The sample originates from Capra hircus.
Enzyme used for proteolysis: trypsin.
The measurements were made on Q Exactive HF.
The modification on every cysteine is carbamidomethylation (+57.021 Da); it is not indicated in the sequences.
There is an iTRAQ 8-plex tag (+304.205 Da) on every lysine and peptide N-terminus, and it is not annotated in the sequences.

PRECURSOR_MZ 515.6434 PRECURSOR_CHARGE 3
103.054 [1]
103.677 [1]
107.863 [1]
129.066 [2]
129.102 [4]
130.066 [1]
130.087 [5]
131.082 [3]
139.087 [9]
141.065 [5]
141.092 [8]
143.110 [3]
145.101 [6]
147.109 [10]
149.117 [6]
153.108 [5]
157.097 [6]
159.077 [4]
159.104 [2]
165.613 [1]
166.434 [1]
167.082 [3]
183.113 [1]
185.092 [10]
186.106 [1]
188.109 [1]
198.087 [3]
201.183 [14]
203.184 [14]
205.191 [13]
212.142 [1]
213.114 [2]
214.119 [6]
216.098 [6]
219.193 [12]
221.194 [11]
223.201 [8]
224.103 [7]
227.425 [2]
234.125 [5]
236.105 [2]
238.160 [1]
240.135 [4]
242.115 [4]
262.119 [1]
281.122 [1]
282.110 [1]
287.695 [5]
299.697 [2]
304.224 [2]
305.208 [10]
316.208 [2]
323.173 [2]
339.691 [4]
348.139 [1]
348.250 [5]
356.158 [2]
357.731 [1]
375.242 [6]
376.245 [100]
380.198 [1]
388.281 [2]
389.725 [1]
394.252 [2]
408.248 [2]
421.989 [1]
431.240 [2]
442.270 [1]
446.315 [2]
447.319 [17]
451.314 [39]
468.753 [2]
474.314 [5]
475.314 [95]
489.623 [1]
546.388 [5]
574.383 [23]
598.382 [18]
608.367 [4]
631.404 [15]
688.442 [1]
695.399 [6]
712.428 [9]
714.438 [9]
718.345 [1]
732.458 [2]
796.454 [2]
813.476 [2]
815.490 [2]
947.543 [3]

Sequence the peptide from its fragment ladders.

The precursor at m/z 515.6434 with charge 3+ has a neutral mass of 1543.908 Da.

y ions: C-terminus first, starting mass water plus a proton (19.018):
y1 451.314: +432.296 = K(+304.21)
y2 598.382: +147.068 = F
y3 712.428: +114.046 = N
y4 813.476: +101.048 = T
From the final y ion to the full peptide (MH+): 731.44 = a gap (residues unknown)

Series: b; read from: N-terminus; start: a proton (1.007):
b1 376.245: +375.238 = A with the terminal +304.21
b2 475.314: +99.069 = V
b3 574.383: +99.069 = V
b4 631.404: +57.021 = G
b5 732.458: +101.054 = T
b7 947.543: +215.085 = tentatively N + T, or Q + S, order unknown
Step from the final b ion to the whole peptide (MH+ - H2O): 579.36 = tentatively F + K(+304.21), order unknown

Matched to AVVGTTNFK, 1543.918 Da calc.

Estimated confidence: 99%
Annotated peaks:
| m/z | ion |
|---|---|
| 129.102 | int. VG-CO |
| 131.082 | int. GT-CO |
| 141.065 | int. GT-H2O |
| 157.097 | int. VG |
| 159.077 | int. GT |
| 198.087 | int. TN-H2O |
| 216.098 | int. TN |
| 262.119 | int. NF |
| 299.697 | y2 2+ |
| 305.208 | whole tag |
| 348.250 | a1 |
| 376.245 | b1 |
| 447.319 | a2 |
| 451.314 | y1 |
| 475.314 | b2 |
| 546.388 | a3 |
| 574.383 | b3 |
| 598.382 | y2 |
| 631.404 | b4 |
| 695.399 | y3-NH3 |
| 712.428 | y3 |
| 714.438 | b5-H2O |
| 732.458 | b5 |
| 796.454 | y4-NH3 |
| 813.476 | y4 |
| 815.490 | b6-H2O |
| 947.543 | b7 |